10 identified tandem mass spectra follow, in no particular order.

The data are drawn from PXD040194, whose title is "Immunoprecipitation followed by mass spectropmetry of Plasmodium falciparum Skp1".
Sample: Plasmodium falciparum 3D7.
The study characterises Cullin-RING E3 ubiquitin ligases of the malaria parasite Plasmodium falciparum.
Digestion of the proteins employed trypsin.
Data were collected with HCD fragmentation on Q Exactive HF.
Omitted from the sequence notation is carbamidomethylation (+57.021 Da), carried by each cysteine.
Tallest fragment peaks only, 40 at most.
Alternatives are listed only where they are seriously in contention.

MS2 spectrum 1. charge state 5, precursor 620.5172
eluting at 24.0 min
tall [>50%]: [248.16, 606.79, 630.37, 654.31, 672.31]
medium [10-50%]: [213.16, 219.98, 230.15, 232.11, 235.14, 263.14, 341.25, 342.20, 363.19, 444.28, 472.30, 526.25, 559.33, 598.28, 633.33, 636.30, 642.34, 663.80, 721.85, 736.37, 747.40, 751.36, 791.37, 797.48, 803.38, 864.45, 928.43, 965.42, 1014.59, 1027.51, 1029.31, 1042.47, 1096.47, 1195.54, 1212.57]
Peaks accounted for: 248.16 -> y2 | 672.31 -> y11++ | 654.31 -> y5 | 630.37 -> b6 | 606.79 -> y10++ | 235.14 -> internal YV-CO | 803.38 -> y13++ | 642.34 -> b12++ | 721.85 -> y12++ | 636.30 -> y5-H2O | 791.37 -> y6 | 633.33 -> b12-H2O++ | 263.14 -> internal YV | 1042.47 -> y8 | 747.40 -> b14++ | 230.15 -> y2-H2O | 526.25 -> y4 | 928.43 -> y7 | 1212.57 -> y10 | 213.16 -> internal VI | 363.19 -> y3 | 559.33 -> b5 | 472.30 -> b4 | 1195.54 -> y10-NH3 | 663.80 -> y11-NH3++ | 598.28 -> y10-NH3++ | 341.25 -> b3
Ranked matches:
#1 KVIMSAPPKDDTPIYVMGINHHQYDTK 99%
Modifications: none; Error: +4.2 ppm; Bond coverage: 16 of 26; Order not shown by the fragments: K1-I3, P7-T12, P13-I14, G18-I19, T26-K27

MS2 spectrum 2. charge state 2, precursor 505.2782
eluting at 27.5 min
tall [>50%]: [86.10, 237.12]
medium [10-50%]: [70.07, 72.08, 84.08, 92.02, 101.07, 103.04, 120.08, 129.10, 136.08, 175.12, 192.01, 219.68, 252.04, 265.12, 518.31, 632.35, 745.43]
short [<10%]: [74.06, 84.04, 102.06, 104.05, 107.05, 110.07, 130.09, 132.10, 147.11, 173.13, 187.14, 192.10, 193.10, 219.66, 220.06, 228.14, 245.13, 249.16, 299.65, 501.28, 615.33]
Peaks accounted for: 237.12 -> a2 | 86.10 -> immonium L/I | 745.43 -> y6 | 518.31 -> y4 | 632.35 -> y5 | 136.08 -> immonium Y | 265.12 -> b2 | 120.08 -> immonium F | 175.12 -> y1 | 72.08 -> immonium V | 70.07 -> immonium P | 74.06 -> a1 | 245.13 -> internal PF | 501.28 -> y4-NH3 | 615.33 -> y5-NH3 | 228.14 -> internal IN
Ranked matches:
#1 TYINPFVR 99%
Modifications: none; Error: +2.6 ppm; Bond coverage: 4 of 7; Order not shown by the fragments: T1-Y2, P5-V7

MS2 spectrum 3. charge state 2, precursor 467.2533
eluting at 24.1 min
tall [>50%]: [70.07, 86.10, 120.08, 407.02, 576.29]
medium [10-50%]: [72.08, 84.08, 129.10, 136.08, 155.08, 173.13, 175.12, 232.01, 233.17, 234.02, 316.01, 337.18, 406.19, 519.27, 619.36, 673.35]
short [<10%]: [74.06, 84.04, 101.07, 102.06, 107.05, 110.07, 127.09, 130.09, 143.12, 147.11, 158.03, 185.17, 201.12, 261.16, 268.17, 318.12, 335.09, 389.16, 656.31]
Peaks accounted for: 86.10 -> immonium L/I | 70.07 -> immonium P | 576.29 -> y5 | 120.08 -> immonium F | 673.35 -> y6 | 337.18 -> y6++ | 233.17 -> a2 | 155.08 -> internal PG | 175.12 -> y1 | 406.19 -> y3 | 519.27 -> y4 | 268.17 -> internal PGL | 127.09 -> internal PG-CO | 261.16 -> b2 | 389.16 -> y3-NH3 | 656.31 -> y6-NH3 | 318.12 -> y2-NH3
Ranked matches:
#1 IFPGLACR 99%
Modifications: only the fixed ones; Error: +2.0 ppm; Bond coverage: 5 of 7; Order not shown by the fragments: I1-F2, A6-C7

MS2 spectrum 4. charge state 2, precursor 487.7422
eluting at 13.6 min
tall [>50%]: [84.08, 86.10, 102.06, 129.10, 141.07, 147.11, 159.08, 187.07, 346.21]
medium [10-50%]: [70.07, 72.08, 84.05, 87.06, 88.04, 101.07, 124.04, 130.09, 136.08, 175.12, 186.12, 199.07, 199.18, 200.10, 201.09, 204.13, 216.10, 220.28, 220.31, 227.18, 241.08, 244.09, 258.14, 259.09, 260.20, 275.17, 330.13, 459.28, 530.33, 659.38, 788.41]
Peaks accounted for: 86.10 -> immonium L/I | 159.08 -> a2 | 346.21 -> y4 | 187.07 -> b2 | 129.10 -> y1-H2O | 84.08 -> immonium K-NH3 | 147.11 -> y1 | 102.06 -> immonium E | 275.17 -> y3 | 204.13 -> y2 | 84.05 -> immonium E-H2O | 530.33 -> y6 | 130.09 -> y1-NH3 | 241.08 -> internal EE-H2O | 788.41 -> y8 | 659.38 -> y7 | 186.12 -> y2-H2O | 330.13 -> internal EEA | 259.09 -> internal EE | 201.09 -> internal EA | 200.10 -> internal AAG | 258.14 -> y3-NH3
Ranked matches:
#1 GEEEAIAAGK 99%
Modifications: none; Error: -1.8 ppm; Bond coverage: 7 of 9; Order not shown by the fragments: G1-E2, A5-I6

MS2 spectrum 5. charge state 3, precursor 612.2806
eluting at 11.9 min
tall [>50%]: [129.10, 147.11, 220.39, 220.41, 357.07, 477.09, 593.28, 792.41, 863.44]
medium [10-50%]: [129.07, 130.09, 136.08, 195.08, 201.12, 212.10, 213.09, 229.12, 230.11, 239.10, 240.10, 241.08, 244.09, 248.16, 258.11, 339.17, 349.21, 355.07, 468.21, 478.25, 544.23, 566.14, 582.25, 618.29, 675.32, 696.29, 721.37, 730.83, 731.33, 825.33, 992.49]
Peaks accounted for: 129.10 -> y1-H2O | 863.44 -> y8 | 147.11 -> y1 | 792.41 -> y7 | 593.28 -> y5 | 721.37 -> y6 | 240.10 -> b2-H2O | 478.25 -> y4 | 241.08 -> b2-NH3 | 992.49 -> y9 | 696.29 -> b6-H2O | 731.33 -> y13-NH3++ | 825.33 -> b7-H2O | 229.12 -> internal EV | 248.16 -> y2 | 201.12 -> internal EV-CO | 582.25 -> b5-H2O | 618.29 -> y11++ | 244.09 -> internal EN | 730.83 -> y13-H2O++ | 130.09 -> y1-NH3 | 349.21 -> y3 | 339.17 -> b3-H2O | 258.11 -> b2 | 468.21 -> b4-H2O | 230.11 -> a2 | 675.32 -> y12++
Ranked matches:
#1 QEVENNEEAAKDETTK 99%
Modifications: none; Error: -1.6 ppm; Bond coverage: 12 of 15; Order not shown by the fragments: Q1-E2, V3-E4, N6-E7

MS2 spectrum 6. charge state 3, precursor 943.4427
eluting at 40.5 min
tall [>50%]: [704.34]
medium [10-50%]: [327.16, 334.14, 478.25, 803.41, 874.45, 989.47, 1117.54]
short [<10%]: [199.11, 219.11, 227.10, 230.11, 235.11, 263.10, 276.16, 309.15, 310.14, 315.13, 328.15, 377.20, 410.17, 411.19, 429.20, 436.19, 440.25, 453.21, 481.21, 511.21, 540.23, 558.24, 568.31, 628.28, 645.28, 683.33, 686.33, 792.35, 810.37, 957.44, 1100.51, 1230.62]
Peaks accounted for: 704.34 -> y6 | 334.14 -> b3 | 989.47 -> y9 | 478.25 -> y4 | 327.16 -> internal PTQ | 803.41 -> y7 | 874.45 -> y8 | 1117.54 -> y10 | 1100.51 -> y10-NH3 | 481.21 -> b4 | 219.11 -> b2 | 309.15 -> internal PTQ-H2O | 558.24 -> internal PETTE | 686.33 -> y6-H2O | 377.20 -> y3 | 328.15 -> internal EPT | 1230.62 -> y11 | 683.33 -> internal PTQLQD | 263.10 -> internal FD | 227.10 -> internal EP | 410.17 -> internal FDF | 199.11 -> internal PT | 957.44 -> b8 | 315.13 -> internal QDA | 453.21 -> a4 | 440.25 -> internal PTQL | 429.20 -> internal LADE | 568.31 -> internal PTQLQ | 628.28 -> b5 | 511.21 -> internal DFFT | 230.11 -> internal TQ | 310.14 -> internal EPT-H2O | 276.16 -> y2 | 235.11 -> internal FD-CO
Ranked matches:
#1 AFDFFTDLADEPTQLQDAVPETTEK 99%
Modifications: none; Error: -0.5 ppm; Bond coverage: 14 of 24; Order not shown by the fragments: A1-F2, T6-L8, A9-Q14, P20-E21, E24-K25

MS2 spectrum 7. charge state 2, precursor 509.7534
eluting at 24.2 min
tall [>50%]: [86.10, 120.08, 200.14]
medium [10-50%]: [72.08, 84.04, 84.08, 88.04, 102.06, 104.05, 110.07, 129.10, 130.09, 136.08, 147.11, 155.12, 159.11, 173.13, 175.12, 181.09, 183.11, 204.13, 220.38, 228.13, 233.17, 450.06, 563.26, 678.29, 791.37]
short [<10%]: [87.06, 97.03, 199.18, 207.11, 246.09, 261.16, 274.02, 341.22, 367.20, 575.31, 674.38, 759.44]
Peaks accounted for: 86.10 -> immonium L/I | 200.14 -> a2 | 175.12 -> y1 | 791.37 -> y7 | 563.26 -> y5 | 678.29 -> y6 | 228.13 -> b2 | 104.05 -> immonium M | 88.04 -> immonium D | 341.22 -> b3 | 87.06 -> a1
Ranked matches:
#1 NIIDMAADR 98%
Modifications: none; Error: +0.9 ppm; Bond coverage: 4 of 8; Order not shown by the fragments: N1-I2, M5-D8

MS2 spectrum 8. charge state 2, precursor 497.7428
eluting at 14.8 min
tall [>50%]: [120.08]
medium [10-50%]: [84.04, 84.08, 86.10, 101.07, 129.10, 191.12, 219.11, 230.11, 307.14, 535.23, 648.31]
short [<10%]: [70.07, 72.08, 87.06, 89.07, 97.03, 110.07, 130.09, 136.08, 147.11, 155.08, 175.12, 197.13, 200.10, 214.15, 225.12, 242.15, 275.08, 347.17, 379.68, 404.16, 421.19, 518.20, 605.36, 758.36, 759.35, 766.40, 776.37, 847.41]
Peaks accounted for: 120.08 -> immonium F | 191.12 -> a2 | 101.07 -> immonium Q | 86.10 -> immonium L/I | 648.31 -> y5 | 535.23 -> y4 | 307.14 -> y2 | 84.08 -> immonium K-NH3 | 129.10 -> y1-H2O | 84.04 -> immonium Q-NH3 | 219.11 -> b2 | 421.19 -> y3 | 759.35 -> y6-NH3 | 147.11 -> y1 | 518.20 -> y4-NH3 | 847.41 -> y7 | 130.09 -> y1-NH3 | 200.10 -> internal AQ | 404.16 -> y3-NH3 | 347.17 -> b3 | 776.37 -> y6 | 87.06 -> immonium N | 242.15 -> internal QL | 214.15 -> internal QL-CO | 275.08 -> internal NC
Ranked matches:
#1 FAQLNNCK 99%
Modifications: only the fixed ones; Error: +0.9 ppm; Bond coverage: 7 of 7; Order not shown by the fragments: none

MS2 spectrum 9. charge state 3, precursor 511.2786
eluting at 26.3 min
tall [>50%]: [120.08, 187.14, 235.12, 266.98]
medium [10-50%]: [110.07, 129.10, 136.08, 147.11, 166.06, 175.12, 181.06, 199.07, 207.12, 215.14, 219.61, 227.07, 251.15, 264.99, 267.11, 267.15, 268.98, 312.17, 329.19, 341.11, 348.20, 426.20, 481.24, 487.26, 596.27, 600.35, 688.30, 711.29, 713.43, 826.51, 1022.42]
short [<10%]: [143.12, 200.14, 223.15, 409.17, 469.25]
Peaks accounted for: 713.43 -> y7 | 487.26 -> y5 | 826.51 -> y8 | 600.35 -> y6 | 341.11 -> b3-H2O | 329.19 -> y3 | 348.20 -> internal IPH | 110.07 -> immonium H | 227.07 -> b2-H2O | 312.17 -> y3-NH3 | 175.12 -> y1 | 688.30 -> b6-H2O | 469.25 -> y5-H2O
Ranked matches:
#1 EDNIPHIIIGTPGR 90%
Modifications: none; Error: -1.0 ppm; Bond coverage: 6 of 13; Order not shown by the fragments: E1-H6, G10-T11, P12-G13

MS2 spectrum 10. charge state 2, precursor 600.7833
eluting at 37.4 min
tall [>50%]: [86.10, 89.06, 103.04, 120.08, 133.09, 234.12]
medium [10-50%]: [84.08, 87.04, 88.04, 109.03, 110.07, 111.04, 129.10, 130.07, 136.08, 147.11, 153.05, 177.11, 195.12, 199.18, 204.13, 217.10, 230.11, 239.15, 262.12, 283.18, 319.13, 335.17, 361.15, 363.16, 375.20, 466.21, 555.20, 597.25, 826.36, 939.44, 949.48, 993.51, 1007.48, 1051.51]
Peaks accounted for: 86.10 -> immonium L/I | 234.12 -> a2 | 120.08 -> immonium F | 826.36 -> y7 | 262.12 -> b2 | 335.17 -> y3 | 204.13 -> y2 | 361.15 -> internal TQM | 84.08 -> immonium K-NH3 | 466.21 -> y4 | 129.10 -> y1-H2O | 147.11 -> y1 | 597.25 -> y5 | 939.44 -> y8 | 363.16 -> y6++ | 375.20 -> b3
Ranked matches:
#1 NFITQMMMGK 99%
Modifications: none; Error: +1.6 ppm; Bond coverage: 8 of 9; Order not shown by the fragments: N1-F2